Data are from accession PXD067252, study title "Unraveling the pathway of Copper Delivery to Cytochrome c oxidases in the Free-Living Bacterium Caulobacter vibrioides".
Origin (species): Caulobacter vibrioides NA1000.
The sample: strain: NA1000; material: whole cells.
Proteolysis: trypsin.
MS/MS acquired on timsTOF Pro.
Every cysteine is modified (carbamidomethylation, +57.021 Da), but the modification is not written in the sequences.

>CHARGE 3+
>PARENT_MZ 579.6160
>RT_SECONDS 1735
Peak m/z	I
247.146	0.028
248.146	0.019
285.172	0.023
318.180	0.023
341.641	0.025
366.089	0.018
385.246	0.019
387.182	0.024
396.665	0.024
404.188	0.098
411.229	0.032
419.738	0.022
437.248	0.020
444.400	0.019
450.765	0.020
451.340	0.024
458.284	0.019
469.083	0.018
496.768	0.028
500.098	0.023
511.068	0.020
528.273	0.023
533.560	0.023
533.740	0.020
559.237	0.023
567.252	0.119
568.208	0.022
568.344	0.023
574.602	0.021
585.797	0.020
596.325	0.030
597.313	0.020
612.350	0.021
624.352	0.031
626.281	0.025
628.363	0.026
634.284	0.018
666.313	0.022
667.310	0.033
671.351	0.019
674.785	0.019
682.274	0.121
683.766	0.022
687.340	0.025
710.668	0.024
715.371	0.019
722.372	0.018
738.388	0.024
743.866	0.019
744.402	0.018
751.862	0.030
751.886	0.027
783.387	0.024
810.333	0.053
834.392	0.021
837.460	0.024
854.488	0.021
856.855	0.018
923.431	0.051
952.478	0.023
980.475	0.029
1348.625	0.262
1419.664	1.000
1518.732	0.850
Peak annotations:
| m/z | ion |
|---|---|
| 1419.664 | y13 |
| 1518.732 | y14 |
| 1348.625 | y12 |
| 682.274 | y6 |
| 567.252 | y5 |
| 404.188 | y4 |
| 810.333 | y7 |
| 923.431 | y8 |
| 341.641 | y6++ |
| 687.340 | b13-NH3++ |
| 396.665 | y7-H2O++ |
| 318.180 | b3 |
| 666.313 | y12-NH3++ |
| 585.797 | b11++ |
Putative peptide: AFVAGRPDLQDYGGDR (firm)
Chemical formula: C75H113N23O25
Calculated monoisotopic mass: 1735.8278 Da
Backbone bonds with an ion: 8 of 15
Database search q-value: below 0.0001
Organism: Caulobacter vibrioides
Neutral mass: 1735.826 Da
Residues whose order the peaks leave open: A1-F2, G5-D8, G13-R16